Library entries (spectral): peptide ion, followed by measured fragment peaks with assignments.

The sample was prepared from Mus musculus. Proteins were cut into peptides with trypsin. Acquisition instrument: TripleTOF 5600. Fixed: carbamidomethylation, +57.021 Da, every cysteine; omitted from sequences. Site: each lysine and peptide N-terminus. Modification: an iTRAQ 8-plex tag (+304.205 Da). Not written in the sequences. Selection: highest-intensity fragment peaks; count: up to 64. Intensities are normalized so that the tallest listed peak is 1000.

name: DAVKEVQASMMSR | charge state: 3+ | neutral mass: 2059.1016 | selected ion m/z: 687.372
#m/z (Th)	relative abundance	Annotation
104.054	138	imm(M)
110.074	138
136.077	110
141.096	110
143.102	220
145.106	283
147.109	236
158.089	179
160.087	626
162.094	179
163.114	179
175.120	249	y1
201.184	936
203.181	293
203.194	224
219.195	486
221.197	207
245.128	166	y2-NH3
305.209	193
317.196	166
340.170	111
344.162	118
376.176	124
393.191	128	y3
415.249	110
420.230	583
420.246	542	b1
451.310	155
491.274	540	b2
491.297	213
500.293	128
513.297	111
524.229	124	y4
562.352	255	a3
590.323	124
590.347	291	b3
611.264	303	y5
625.879	114	b6^2
682.297	277	y6
718.432	124
735.887	149	y10^2
793.333	193	y7-NH3
810.360	291	y7
878.461	373
878.933	179
909.432	401	y8
910.416	152
921.463	236
1020.466	207	y9-H2O
1038.424	124
1038.476	279	y9
1151.671	129	b5
1166.570	141
1265.615	138
1336.645	165
1336.747	149
1451.668	138
1451.750	114
1452.689	128
1641.891	173
1897.969	338
1916.012	225
2042.082	145
2060.104	1000	precursor
Certainty: secure